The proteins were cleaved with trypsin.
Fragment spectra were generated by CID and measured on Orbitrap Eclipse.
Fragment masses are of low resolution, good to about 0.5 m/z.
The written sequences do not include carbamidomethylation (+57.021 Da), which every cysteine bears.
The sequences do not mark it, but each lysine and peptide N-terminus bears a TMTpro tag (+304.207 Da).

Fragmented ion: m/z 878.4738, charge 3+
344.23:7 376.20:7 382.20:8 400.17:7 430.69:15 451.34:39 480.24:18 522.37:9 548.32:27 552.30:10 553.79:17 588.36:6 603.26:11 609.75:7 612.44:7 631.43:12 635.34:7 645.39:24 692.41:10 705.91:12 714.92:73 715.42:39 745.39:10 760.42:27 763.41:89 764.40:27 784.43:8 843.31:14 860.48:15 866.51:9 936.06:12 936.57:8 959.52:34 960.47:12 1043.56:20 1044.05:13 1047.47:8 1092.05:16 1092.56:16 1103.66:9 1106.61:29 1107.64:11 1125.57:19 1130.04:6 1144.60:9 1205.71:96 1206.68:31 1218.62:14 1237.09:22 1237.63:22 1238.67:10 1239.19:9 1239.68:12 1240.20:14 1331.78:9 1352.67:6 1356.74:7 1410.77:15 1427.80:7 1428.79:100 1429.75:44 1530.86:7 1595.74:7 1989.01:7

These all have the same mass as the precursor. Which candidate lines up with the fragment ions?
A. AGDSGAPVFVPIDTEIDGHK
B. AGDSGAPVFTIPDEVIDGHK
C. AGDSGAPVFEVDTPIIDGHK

The peptide is AGDSGAPVFVPIDTEIDGHK (A). b and y ions matched in the spectrum: 26 for A, 18 for B and 18 for C.

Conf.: secure, 99%
Marked peaks: y1 +K = 451.34, y2 +H = 588.36, y3 +G = 645.39, y4 +D = 760.42, y7 +TEI = 1103.66, y7++ = 552.30, y8 +D = 1218.62, y8++ = 609.75, y9 +I = 1331.78, y10 +P = 1428.79, y10++ = 714.92, y14++ = 936.06, y17++ +SGA = 1043.56, y19++ +GD = 1130.04, b1 +A = 376.20, b3 +GD = 548.32, b4 +S = 635.34, b5 +G = 692.41, b6 +A = 763.41, b6++ = 382.20, b7 +P = 860.48, b8 +V = 959.52, b8++ = 480.24, b9 +F = 1106.61, b10 +V = 1205.71, b10++ = 603.26, b13 +PID = 1530.86, b17 = 1989.01, y10-H2O = 1410.77, y10-H2O++ = 705.91, b6-H2O = 745.39, b19++ or y18-H2O++ = 1092.05, b8 13C = 960.47, b9 13C = 1107.64, b10 13C = 1206.68, y10 13C = 1429.75